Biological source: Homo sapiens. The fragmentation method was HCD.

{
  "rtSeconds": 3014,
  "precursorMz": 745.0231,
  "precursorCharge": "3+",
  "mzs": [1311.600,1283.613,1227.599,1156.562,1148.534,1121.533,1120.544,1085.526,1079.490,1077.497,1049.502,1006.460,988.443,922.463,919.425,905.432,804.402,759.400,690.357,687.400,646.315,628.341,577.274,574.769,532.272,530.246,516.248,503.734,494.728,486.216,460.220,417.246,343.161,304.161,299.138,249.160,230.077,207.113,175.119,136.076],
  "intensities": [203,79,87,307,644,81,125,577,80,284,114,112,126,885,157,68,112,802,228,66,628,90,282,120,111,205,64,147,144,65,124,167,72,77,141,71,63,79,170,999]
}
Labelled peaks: {"175.119": "y1 +R", "304.161": "y2 +E", "417.246": "y3 +L", "532.272": "y4 +D", "646.315": "y5 +N", "759.400": "y6 +L", "922.463": "y7 +Y", "1085.526": "y8 +Y", "1156.562": "y9 +A", "1227.599": "y10 +A", "577.274": "b4", "690.357": "b5 +L", "804.402": "b6 +N", "919.425": "b7 +D", "460.220": "b7++", "1006.460": "b8 +S", "503.734": "b8++", "1077.497": "b9 +A", "1148.534": "b10 +A", "574.769": "b10++", "1311.600": "b11 +Y", "905.432": "y7-NH3", "988.443": "b8-H2O", "494.728": "b8-H2O++", "530.246": "b9-H2O++", "1049.502": "a9", "1120.544": "a10", "230.077": "internal-ND", "343.161": "internal-LND", "136.076": "imm Y"}
Call: REYQLNDSAAYYLNDLER
Est. probability: 99%
Modified residues: none; Precursor error: +1.2 ppm; Share of listed intensity explained: 91%; Protein match: Guanine nucleotide-binding protein G(i) subunit alpha-2 (GNAI2, P04899); Precursor neutral mass: 2232.047 Da; Order taken from the database: R1-Q4